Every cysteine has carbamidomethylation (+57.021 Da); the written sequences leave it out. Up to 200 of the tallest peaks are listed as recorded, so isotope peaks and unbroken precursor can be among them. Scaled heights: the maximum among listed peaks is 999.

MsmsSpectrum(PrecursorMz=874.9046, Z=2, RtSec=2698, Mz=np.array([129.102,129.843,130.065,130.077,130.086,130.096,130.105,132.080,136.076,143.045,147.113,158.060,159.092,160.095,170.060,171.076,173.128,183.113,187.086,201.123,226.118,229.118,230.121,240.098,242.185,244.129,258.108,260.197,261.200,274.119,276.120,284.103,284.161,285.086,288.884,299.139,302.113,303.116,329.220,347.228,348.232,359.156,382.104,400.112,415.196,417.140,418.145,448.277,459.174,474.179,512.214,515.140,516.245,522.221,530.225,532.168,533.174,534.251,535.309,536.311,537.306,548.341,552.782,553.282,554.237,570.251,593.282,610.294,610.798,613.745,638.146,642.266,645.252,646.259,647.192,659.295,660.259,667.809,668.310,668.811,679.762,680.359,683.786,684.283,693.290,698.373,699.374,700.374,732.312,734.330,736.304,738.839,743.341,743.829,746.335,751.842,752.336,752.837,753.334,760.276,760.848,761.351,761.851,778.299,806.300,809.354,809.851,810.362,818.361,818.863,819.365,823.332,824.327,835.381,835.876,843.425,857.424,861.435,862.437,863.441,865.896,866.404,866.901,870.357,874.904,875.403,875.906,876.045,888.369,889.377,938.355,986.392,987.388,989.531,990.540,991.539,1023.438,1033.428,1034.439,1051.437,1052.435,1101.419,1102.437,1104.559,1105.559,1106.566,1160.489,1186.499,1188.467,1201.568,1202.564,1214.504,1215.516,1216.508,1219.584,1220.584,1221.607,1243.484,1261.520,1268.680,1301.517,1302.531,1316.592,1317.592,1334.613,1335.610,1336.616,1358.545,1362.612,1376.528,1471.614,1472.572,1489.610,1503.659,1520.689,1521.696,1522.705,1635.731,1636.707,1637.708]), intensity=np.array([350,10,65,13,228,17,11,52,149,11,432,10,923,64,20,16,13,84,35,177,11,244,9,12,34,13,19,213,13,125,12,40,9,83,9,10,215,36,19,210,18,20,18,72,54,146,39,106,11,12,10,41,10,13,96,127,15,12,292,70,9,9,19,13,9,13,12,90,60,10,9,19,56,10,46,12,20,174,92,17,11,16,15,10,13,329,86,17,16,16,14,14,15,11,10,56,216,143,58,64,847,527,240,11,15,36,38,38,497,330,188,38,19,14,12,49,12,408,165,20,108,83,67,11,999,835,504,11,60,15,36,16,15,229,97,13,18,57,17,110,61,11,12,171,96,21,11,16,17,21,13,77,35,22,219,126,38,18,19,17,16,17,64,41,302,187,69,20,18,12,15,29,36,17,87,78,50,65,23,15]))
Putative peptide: IDWDDDKYYSTSLK
Match probability: 99%
Molecular formula: C79H113N17O28; Precursor mass error: +0.3 ppm; Matched intensity: 91%; Cleavages seen: 13 of 13; Protein match: Immunoglobulin heavy variable 2-70 (IGHV2-70, P01814); Measured neutral mass: 1747.795 Da; Order not fixed by the main ion series: none
Annotation: {"129.10": "y1-H2O", "130.09": "y1-NH3", "136.08": "immonium Y", "147.11": "y1", "159.09": "immonium W", "160.10": "immonium W isotope", "201.12": "a2", "229.12": "b2", "230.12": "b2 isotope", "242.19": "y2-H2O", "244.13": "int DK", "258.11": "int STS-H2O", "260.20": "y2", "261.20": "y2 isotope", "274.12": "int DW-CO", "276.12": "int STS", "302.11": "int DW", "303.12": "int DW isotope", "329.22": "y3-H2O", "347.23": "y3", "348.23": "y3 isotope", "359.16": "int DDK", "415.20": "b3", "417.14": "int DWD", "418.15": "int DWD isotope", "448.28": "y4", "512.21": "b4-H2O", "522.22": "int DDKY", "530.23": "b4", "532.17": "int DWDD", "533.17": "int DWDD isotope", "535.31": "y5", "536.31": "y5 isotope", "552.78": "y9++", "553.28": "y9++ isotope", "610.29": "y10++", "610.80": "y10++ isotope", "642.27": "b10-H2O++", "645.25": "b5", "646.26": "b5 isotope", "659.30": "y11-NH3++", "667.81": "y11++", "668.31": "y11++ isotope", "668.81": "y11++ 2nd isotope", "680.36": "y6-H2O", "698.37": "y6", "699.37": "y6 isotope", "700.37": "y6 2nd isotope", "736.30": "b12-H2O++", "751.84": "y12-H2O++", "752.34": "y12-NH3++", "752.84": "y12-NH3++ isotope", "753.33": "y12-NH3++ 2nd isotope", "760.28": "b6", "760.85": "y12++", "761.35": "y12++ isotope", "761.85": "y12++ 2nd isotope", "809.35": "y13-H2O++", "809.85": "y13-H2O++ isotope", "818.36": "y13++", "818.86": "y13++ isotope", "819.37": "y13++ 2nd isotope", "843.43": "y7-H2O", "861.44": "y7", "862.44": "y7 isotope", "863.44": "y7 2nd isotope", "865.90": "p-H2O++", "866.40": "p-H2O++ isotope", "866.90": "p-H2O++ 2nd isotope", "870.36": "b7-H2O", "874.90": "p++", "875.40": "p++ isotope", "875.91": "p++ 2nd isotope", "888.37": "b7", "889.38": "b7 isotope", "989.53": "y8", "990.54": "y8 isotope", "991.54": "y8 2nd isotope", "1023.44": "a8", "1033.43": "b8-H2O", "1034.44": "b8-H2O isotope", "1051.44": "b8", "1052.44": "b8 isotope", "1104.56": "y9", "1105.56": "y9 isotope", "1106.57": "y9 2nd isotope", "1186.50": "a9", "1201.57": "y10-H2O", "1202.56": "y10-H2O isotope", "1214.50": "b9", "1215.52": "b9 isotope", "1219.58": "y10", "1220.58": "y10 isotope", "1316.59": "y11-H2O", "1317.59": "y11-H2O isotope", "1334.61": "y11", "1335.61": "y11 isotope", "1336.62": "y11 2nd isotope", "1472.57": "b12-NH3", "1489.61": "b12", "1503.66": "y12-NH3", "1520.69": "y12", "1521.70": "y12 isotope", "1522.71": "y12 2nd isotope", "1635.73": "y13"}

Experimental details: Origin (species): Homo sapiens. Conditions of this sample: material: serum antibodies; extract: desmoglein affinity-purified (bound) fraction; method: LC-MS/MS, Q Exactive Plus. The data were collected using HCD fragmentation.